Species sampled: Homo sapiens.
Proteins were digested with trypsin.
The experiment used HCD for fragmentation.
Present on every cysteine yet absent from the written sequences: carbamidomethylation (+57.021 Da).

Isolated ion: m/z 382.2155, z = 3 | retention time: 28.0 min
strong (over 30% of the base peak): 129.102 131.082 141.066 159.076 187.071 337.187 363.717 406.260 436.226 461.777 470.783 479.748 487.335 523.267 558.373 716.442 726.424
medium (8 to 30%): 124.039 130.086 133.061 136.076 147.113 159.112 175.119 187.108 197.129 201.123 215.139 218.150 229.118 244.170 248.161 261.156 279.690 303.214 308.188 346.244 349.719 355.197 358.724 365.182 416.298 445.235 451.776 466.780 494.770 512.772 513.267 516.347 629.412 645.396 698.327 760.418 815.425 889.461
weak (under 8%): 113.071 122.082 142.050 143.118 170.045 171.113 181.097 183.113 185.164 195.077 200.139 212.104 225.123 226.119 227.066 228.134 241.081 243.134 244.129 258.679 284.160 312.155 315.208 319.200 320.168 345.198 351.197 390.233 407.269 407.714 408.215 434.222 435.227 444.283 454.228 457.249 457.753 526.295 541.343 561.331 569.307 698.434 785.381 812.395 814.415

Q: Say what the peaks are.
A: 175.119 [y1+], 303.214 [y2+], 416.298 [y3+], 487.335 [y4+], 244.170 [y4++], 558.373 [y5+], 279.690 [y5++], 629.412 [y6+], 315.208 [y6++], 716.442 [y7+], 358.724 [y7++], 187.071 [b2+], 200.139 [y3-NH3++], 541.343 [y5-NH3+], 698.434 [y7-H2O+], 349.719 [y7-H2O++], 406.260 [y8-H2O++], 470.783 [y9-H2O++], 159.076 [a2+]

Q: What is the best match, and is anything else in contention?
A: GEELSAAAIKR
Match confidence: almost certain

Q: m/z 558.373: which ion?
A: The peak at m/z 558.373 is y5+: the last 5 residues (AAIKR), charge 1+.

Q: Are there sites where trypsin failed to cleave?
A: The chain stayed uncut after K10, which makes 1.

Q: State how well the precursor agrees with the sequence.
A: That is an error of -0.1 ppm, since the calculated m/z is 382.2155.